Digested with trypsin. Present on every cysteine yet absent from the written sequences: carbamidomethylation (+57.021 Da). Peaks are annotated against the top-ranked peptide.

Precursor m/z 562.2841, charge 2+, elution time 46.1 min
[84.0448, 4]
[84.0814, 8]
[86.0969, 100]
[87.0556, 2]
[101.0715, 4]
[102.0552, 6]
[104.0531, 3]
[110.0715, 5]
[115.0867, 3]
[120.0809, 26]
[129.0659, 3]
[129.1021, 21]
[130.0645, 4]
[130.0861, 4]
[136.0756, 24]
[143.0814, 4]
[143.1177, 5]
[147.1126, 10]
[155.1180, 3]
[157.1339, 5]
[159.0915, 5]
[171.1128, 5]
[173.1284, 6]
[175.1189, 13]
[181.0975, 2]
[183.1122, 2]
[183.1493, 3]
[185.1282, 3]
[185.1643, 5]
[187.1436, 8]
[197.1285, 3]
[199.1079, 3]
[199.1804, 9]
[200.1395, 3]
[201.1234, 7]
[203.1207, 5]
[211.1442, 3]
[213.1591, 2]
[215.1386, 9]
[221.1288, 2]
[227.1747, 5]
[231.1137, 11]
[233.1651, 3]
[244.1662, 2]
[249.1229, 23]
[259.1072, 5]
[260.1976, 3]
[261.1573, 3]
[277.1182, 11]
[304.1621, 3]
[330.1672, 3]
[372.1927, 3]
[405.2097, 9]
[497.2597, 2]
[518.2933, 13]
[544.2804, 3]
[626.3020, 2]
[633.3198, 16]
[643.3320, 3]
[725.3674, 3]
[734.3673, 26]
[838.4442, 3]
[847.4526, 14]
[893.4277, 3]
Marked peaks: 175.12 is y1 +R, 304.16 is y2 +E, 405.21 is y3 +T, 518.29 is y4 +I, 633.32 is y5 +D, 734.37 is y6 +T, 847.45 is y7 +L, 277.12 is b2 +EF, 259.11 is b2-H2O, 372.19 is b3-H2O, 102.06 is a1, 249.12 is a2, 187.14 is internal LT-CO, 197.13 is internal LT-H2O, 215.14 is internal LT, 233.17 is internal FL-CO, 261.16 is internal FL, 330.17 is internal LTD, 84.04 is imm(E-H2O), 86.10 is imm(L/I), 120.08 is imm(F)
Candidate sequences: {"EFLTDITER": "99%"}
Calculated monoisotopic mass: 1122.5557 Da; Error: -1.8 ppm; Intensity explained: 58%; Cleavages seen: 7 of 8; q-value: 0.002; Residues the ladder does not order: E1-F2